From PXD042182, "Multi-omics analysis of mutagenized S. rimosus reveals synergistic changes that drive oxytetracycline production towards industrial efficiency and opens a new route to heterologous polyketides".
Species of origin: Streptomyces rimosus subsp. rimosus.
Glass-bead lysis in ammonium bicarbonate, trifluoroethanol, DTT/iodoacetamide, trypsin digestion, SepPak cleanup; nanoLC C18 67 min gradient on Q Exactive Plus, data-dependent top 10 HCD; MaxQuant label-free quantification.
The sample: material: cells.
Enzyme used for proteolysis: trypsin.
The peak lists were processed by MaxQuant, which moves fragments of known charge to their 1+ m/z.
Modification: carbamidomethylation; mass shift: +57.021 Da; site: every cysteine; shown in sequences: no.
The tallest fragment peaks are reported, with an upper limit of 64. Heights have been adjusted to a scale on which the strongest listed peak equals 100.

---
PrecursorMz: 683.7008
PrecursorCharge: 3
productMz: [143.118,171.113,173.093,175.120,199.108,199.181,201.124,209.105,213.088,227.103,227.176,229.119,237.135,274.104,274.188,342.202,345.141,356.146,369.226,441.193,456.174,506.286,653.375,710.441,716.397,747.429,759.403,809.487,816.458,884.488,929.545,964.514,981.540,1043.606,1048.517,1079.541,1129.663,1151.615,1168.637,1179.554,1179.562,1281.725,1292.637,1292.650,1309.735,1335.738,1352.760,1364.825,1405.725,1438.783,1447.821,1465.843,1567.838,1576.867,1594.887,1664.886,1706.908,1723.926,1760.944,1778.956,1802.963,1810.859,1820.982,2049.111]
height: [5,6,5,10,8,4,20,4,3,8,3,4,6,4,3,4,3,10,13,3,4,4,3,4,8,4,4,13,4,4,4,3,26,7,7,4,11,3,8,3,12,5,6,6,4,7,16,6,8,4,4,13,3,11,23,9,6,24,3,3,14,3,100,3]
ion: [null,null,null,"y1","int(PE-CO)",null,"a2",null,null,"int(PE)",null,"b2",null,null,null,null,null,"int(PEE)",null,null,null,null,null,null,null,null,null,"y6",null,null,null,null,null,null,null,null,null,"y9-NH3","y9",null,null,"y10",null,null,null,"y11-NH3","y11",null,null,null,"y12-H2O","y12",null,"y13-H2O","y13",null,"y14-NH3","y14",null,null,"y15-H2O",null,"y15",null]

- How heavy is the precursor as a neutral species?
  2048.081 Da [(m/z − 1.00728) × 3].

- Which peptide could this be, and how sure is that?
  DLPEEIALPFDRPRPQR (prob. 99%)

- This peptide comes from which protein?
  Tyrocidine synthase 3 (tycC3, A0ABY3YY77), residues 2256 to 2272.

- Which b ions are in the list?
  b2.

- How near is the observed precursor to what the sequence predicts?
  The theoretical m/z is 683.7007, which gives an error of +0.1 ppm.

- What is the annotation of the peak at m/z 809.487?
  m/z 809.487, ion y6, the last 6 residues (RPRPQR), charge 1+.